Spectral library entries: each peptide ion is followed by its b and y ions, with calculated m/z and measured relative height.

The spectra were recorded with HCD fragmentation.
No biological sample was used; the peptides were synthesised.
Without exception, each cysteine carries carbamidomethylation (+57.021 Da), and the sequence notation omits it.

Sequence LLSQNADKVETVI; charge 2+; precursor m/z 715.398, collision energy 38
[132.102, 35] [y1]
[227.175, 100] [b2]
[231.170, 40] [y2]
[314.207, 16] [b3]
[442.266, 5] [b4]
[556.309, 6] [b5]
[627.346, 9] [b6]
[688.424, 6] [y6]
[742.373, 10] [b7]
[803.451, 4] [y7]
[870.468, 9] [b8]
[969.536, 18] [b9]
[988.531, 4] [y9]
[1098.579, 15] [b10]
[1199.627, 6] [b11]
[1203.622, 5] [y11]

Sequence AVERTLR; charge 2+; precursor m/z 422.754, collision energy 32
[171.113, 46] [b2]
[175.119, 100] [y1]
[273.180, 62] [y4²⁺]
[288.203, 12] [y2]
[337.701, 11] [y5²⁺]
[387.235, 11] [y6²⁺]
[389.251, 27] [y3]
[456.257, 11] [b4]
[557.304, 21] [b5]
[670.388, 32] [b6]
[674.394, 4] [y5]

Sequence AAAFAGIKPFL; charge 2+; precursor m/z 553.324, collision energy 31
[132.102, 12] [y1]
[143.081, 62] [b2]
[214.119, 91] [b3]
[279.170, 8] [y2]
[361.187, 34] [b4]
[373.234, 4] [y7²⁺]
[376.223, 67] [y3]
[432.224, 9] [b5]
[446.768, 8] [y8²⁺]
[482.287, 1] [y9²⁺]
[489.246, 7] [b6]
[504.318, 40] [y4]
[602.330, 6] [b7]
[617.402, 9] [y5]
[674.424, 84] [y6]
[745.461, 100] [y7]
[827.477, 1] [b9]
[892.529, 33] [y8]
[963.566, 20] [y9]
[974.546, 5] [b10]
[1034.603, 2] [y10]

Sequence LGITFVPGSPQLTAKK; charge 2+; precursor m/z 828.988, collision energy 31
[171.113, 2] [b2]
[284.197, 5] [b3]
[385.245, 4] [b4]
[447.293, 2] [y4]
[513.801, 7] [y10²⁺]
[532.313, 7] [b5]
[560.377, 2] [y5]
[631.381, 5] [b6]
[785.488, 6] [y7]
[872.520, 3] [y8]
[929.541, 4] [y9]
[1026.594, 100] [y10]
[1125.663, 11] [y11]
[1272.731, 5] [y12]
[1373.779, 2] [y13]

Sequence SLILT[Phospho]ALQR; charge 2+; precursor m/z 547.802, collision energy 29
[175.119, 23] [y1]
[201.123, 100] [b2]
[303.178, 14] [y2]
[314.207, 46] [b3]
[416.262, 24] [y3]
[447.744, 22] [y7²⁺]
[487.299, 25] [y4]
[668.313, 23] [y5]
[781.397, 40] [y6]
[894.481, 41] [y7]

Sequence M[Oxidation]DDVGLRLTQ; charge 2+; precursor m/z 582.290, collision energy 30
[147.076, 28] [y1]
[248.124, 15] [y2]
[263.070, 35] [b2]
[361.208, 2] [y3]
[378.097, 48] [b3]
[402.189, 3] [b7²⁺]
[458.731, 3] [b8²⁺]
[477.165, 9] [b4]
[509.255, 3] [b9²⁺]
[517.309, 19] [y4]
[534.186, 3] [b5]
[630.393, 11] [y5]
[647.271, 1] [b6]
[687.415, 100] [y6]
[786.483, 30] [y7]
[803.372, 5] [b7]
[901.510, 26] [y8]
[916.456, 6] [b8]
[1016.537, 12] [y9]
[1017.503, 13] [b9]

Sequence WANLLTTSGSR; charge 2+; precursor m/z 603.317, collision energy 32
[175.119, 5] [y1]
[258.124, 39] [b2]
[262.151, 2] [y2]
[319.172, 7] [y3]
[372.167, 50] [b3]
[406.204, 13] [y4]
[485.251, 12] [b4]
[507.252, 28] [y5]
[598.335, 5] [b5]
[608.300, 100] [y6]
[721.384, 86] [y7]
[834.468, 27] [y8]
[948.511, 62] [y9]
[1019.548, 29] [y10]
[1031.516, 1] [b10]

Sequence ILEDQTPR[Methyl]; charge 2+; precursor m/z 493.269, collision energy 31
[189.135, 4] [y1]
[227.175, 24] [b2]
[286.187, 11] [y2]
[387.235, 7] [y3]
[436.727, 3] [y7²⁺]
[515.294, 21] [y4]
[630.321, 30] [y5]
[759.363, 100] [y6]
[872.447, 27] [y7]

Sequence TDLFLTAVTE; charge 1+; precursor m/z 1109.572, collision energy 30
[217.082, 17] [b2]
[249.108, 27] [y2]
[330.166, 100] [b3]
[477.234, 58] [b4]
[590.318, 33] [b5]
[633.345, 6] [y6]
[691.366, 20] [b6]
[762.403, 15] [b7]
[861.472, 6] [b8]

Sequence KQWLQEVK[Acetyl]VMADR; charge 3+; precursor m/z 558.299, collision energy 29
[175.119, 15] [y1]
[246.615, 1] [y4²⁺]
[257.161, 3] [b2]
[290.146, 3] [y2]
[296.150, 4] [y5²⁺]
[342.695, 6] [b5²⁺]
[361.183, 25] [y3]
[381.202, 16] [y6²⁺]
[407.216, 5] [b6²⁺]
[430.737, 6] [y7²⁺]
[443.240, 6] [b3]
[492.223, 81] [y4]
[541.803, 9] [b8²⁺]
[556.324, 17] [b4]
[591.292, 100] [y5]
[684.383, 12] [b5]
[761.397, 74] [y6]
[813.425, 38] [b6]
[860.466, 12] [y7]
[912.494, 29] [b7]
[989.508, 8] [y8]
[1082.599, 14] [b8]
[1181.668, 2] [b9]

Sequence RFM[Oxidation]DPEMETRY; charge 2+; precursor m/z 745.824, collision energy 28
[182.081, 2] [y1]
[439.230, 29] [y3]
[566.239, 77] [b4]
[655.287, 10] [b10²⁺]
[699.313, 11] [y5]
[792.334, 8] [b6]
[923.375, 4] [b7]
[925.408, 100] [y7]
[1040.435, 1] [y8]
[1052.418, 16] [b8]
[1334.539, 1] [y10]

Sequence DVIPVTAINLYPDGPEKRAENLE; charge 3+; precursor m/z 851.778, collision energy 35
[148.060, 5] [y1]
[215.103, 100] [b2]
[261.145, 3] [y2]
[328.187, 15] [b3]
[425.239, 2] [b4]
[543.283, 2] [y9²⁺]
[571.794, 21] [y10²⁺]
[629.307, 2] [y11²⁺]
[677.833, 27] [y12²⁺]
[731.368, 5] [y6]
[759.365, 13] [y13²⁺]
[815.907, 5] [y14²⁺]
[859.463, 7] [y7]
[872.929, 11] [y15²⁺]
[929.471, 10] [y16²⁺]
[964.989, 6] [y17²⁺]
[1015.513, 24] [y18²⁺]
[1065.047, 6] [y19²⁺]
[1085.559, 4] [y9]
[1113.574, 26] [y20²⁺]
[1142.580, 28] [y10]
[1257.607, 2] [y11]
[1354.660, 27] [y12]
[1517.723, 1] [y13]

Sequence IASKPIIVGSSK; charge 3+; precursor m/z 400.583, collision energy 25
[147.113, 6] [y1]
[185.128, 24] [b2]
[234.145, 8] [y2]
[239.137, 10] [y5²⁺]
[295.679, 2] [y6²⁺]
[305.700, 3] [b6²⁺]
[321.177, 7] [y3]
[362.242, 3] [b7²⁺]
[378.198, 60] [y4]
[400.255, 2] [b4]
[400.747, 25] [y8²⁺]
[464.795, 16] [y9²⁺]
[477.267, 63] [y5]
[497.308, 2] [b5]
[508.311, 20] [y10²⁺]
[543.830, 100] [y11²⁺]
[590.351, 17] [y6]
[610.392, 29] [b6]
[703.435, 3] [y7]
[723.476, 16] [b7]
[800.488, 71] [y8]